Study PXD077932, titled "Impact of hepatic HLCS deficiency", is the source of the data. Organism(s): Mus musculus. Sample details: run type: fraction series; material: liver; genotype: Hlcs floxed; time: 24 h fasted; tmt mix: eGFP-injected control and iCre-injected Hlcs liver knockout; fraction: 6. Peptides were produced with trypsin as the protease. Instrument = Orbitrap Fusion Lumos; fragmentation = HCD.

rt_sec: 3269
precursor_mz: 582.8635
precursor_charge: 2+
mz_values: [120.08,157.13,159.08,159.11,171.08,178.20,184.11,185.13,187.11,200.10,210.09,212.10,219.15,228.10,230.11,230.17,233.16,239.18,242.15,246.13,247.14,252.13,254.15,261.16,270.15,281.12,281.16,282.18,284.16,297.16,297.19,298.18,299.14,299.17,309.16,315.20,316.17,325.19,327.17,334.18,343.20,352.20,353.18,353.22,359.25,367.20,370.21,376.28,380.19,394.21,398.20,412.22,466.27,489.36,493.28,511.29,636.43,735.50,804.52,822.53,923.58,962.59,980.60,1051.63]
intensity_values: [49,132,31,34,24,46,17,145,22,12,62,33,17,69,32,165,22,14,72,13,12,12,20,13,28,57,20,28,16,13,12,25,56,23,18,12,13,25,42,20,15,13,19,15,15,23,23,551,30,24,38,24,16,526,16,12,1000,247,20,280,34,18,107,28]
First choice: LAGTSVFLK[+229.1629]
Conf.: 0.99
Mods: a TMT 6/10/11-plex tag on K9 | Chemical formula: C52[13C]4H94N11[15N]O14 | Theoretical neutral mass: 1163.7117 Da | Precursor mass error: +0.6 ppm | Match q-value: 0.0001 | From protein: L-serine dehydratase/L-threonine deaminase (Sds, Q8VBT2) | Position in protein: 22-30
Peak annotations: y3 (636.43), y1 (376.28), y2 (489.36), y5 (822.53), y4 (735.50), tag ion (230.17), b2 (185.13), a2 (157.13), y7 (980.60), b3 (242.15), imm F (120.08), SV-CO internal (159.11), y6 (923.58), AGT-H2O internal (212.10), AGT internal (230.11), GT internal (159.08), y8 (1051.63), b4-H2O (325.19), b5-H2O (412.22), FL-CO internal (233.16), SV internal (187.11), y5-H2O (804.52), SVF internal (334.18), y7-H2O (962.59), VF-CO internal (219.15), b4 (343.20), y1-NH3 (359.25), FL internal (261.16), SVF-H2O internal (316.17), b6-H2O (511.29), a4 (315.20), VF internal (247.14)